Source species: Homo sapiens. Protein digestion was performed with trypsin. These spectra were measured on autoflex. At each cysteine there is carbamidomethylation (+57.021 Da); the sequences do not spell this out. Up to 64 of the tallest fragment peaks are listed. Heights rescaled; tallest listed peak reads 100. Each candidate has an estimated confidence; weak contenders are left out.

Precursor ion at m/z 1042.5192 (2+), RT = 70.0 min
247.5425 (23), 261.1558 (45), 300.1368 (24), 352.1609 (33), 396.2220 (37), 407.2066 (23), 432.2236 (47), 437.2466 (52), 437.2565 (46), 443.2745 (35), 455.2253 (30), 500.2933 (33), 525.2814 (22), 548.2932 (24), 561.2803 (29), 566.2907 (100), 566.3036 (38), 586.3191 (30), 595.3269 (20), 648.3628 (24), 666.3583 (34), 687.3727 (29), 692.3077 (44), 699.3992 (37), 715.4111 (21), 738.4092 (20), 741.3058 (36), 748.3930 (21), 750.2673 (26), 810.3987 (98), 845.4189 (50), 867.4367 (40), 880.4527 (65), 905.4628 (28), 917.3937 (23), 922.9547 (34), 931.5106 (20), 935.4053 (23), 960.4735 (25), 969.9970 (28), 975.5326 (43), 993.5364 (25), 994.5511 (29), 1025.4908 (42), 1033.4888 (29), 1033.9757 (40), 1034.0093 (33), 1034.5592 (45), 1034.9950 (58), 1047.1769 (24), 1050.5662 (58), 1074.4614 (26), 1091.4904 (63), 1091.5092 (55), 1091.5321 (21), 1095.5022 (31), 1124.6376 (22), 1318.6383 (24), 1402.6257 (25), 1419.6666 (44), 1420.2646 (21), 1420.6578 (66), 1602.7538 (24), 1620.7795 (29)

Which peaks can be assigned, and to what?
y4 at 561.2803, y5 +M at 692.3077, y7 +EN at 935.4053, y9 +GV at 1091.4904, y11 +NL at 1318.6383, y12 +T at 1419.6666, y14++ +TV at 810.3987, b3 +FGF at 352.1609, b5 +LT at 566.3036, b8 +VTN at 880.4527, b9 +L at 993.5364, b10 +G at 1050.5662, y7-H2O at 917.3937, y9-NH3 at 1074.4614, y12-NH3 at 1402.6257, y14-NH3 at 1602.7538, b5-H2O at 548.2932, b7-H2O at 748.3930, b9-H2O at 975.5326, b15-NH3 at 1620.7795, b17-H2O++ at 960.4735, prec-NH3++ at 1034.0093, y12 iso1 at 1420.6578

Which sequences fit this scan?
FGFLTVTNLGVENMNHYK - 99%